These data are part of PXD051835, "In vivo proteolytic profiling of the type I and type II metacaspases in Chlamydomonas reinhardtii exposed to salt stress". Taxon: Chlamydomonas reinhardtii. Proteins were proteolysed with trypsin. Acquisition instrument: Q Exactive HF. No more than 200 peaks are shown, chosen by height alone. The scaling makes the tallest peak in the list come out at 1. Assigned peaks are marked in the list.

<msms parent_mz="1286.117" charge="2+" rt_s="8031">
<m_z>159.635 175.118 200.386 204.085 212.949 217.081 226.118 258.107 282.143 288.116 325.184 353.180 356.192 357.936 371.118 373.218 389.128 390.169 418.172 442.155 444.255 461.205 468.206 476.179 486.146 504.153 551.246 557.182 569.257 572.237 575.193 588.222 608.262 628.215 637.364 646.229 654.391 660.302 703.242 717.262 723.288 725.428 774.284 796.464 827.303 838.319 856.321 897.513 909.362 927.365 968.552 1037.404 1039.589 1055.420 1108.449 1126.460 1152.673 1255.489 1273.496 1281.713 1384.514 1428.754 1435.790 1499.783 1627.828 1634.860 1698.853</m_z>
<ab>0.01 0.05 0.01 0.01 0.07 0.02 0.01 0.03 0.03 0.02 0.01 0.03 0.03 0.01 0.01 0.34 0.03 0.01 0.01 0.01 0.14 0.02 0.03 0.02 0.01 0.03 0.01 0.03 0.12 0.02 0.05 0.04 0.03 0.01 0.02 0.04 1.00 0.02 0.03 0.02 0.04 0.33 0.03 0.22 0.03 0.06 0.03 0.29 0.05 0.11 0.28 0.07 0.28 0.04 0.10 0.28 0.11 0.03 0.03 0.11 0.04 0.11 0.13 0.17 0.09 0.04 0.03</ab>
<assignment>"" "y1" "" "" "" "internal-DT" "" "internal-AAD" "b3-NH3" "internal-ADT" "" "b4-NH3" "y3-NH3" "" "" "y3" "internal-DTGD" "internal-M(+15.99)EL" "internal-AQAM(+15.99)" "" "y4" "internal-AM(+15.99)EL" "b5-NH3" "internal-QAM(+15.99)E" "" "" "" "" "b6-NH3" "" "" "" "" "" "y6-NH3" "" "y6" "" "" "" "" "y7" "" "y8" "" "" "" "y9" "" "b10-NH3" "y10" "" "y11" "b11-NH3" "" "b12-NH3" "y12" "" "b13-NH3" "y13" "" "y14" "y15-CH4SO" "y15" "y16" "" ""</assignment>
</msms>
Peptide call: QVAADTGDDAQAM(+15.99)ELAATAAPLAPTR (near certain)
Modified residues: oxidation on M13; Elemental formula: C106H175N31O41S; Monoisotopic mass: 2570.2282 Da; Bond coverage: 14 of 25; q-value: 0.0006; Source protein: SAP domain-containing protein (CHLRE_15g635650v5, A0A0M5MUP5); Position in protein: 1989-2014; Measured neutral mass: 2570.219 Da